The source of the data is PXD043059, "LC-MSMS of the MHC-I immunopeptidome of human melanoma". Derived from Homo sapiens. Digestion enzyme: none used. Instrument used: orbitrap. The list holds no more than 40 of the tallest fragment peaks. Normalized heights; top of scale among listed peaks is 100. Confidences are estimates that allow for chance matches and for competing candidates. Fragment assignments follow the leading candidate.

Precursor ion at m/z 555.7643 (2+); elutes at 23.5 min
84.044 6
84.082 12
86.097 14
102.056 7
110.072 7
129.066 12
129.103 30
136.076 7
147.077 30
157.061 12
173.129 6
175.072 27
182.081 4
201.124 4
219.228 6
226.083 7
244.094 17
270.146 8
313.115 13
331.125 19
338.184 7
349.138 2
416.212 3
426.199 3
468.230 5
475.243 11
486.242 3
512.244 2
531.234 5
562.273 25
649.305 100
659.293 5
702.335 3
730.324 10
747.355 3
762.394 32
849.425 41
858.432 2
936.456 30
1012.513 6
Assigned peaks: y1+ 182.08, y2+ 338.18, y3+ 475.24, y4+ 562.27, y5+ 649.31, y6+ 762.39, y7+ 849.43, y8+ 936.46, y9++ 512.24, b2+ 175.07, b4+ 349.14, y7-H2O++ 416.21, b2-H2O+ 157.06, b3-H2O+ 244.09, b4-H2O+ 331.13, b6-H2O+ 531.23, a2+ 147.08, int SL-CO 173.13, int SL 201.12, int SSHR 468.23, imm. L/I 86.10, imm. H 110.07, imm. Y 136.08
Putative peptide: SSSSLSSHRY - 99%
Error: +3.5 ppm | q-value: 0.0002 | Protein: Nuclear receptor corepressor 1 (NCOR1, O75376) | Location: 1957-1966 | Measured neutral mass: 1109.514 Da | Order not shown by the fragments: none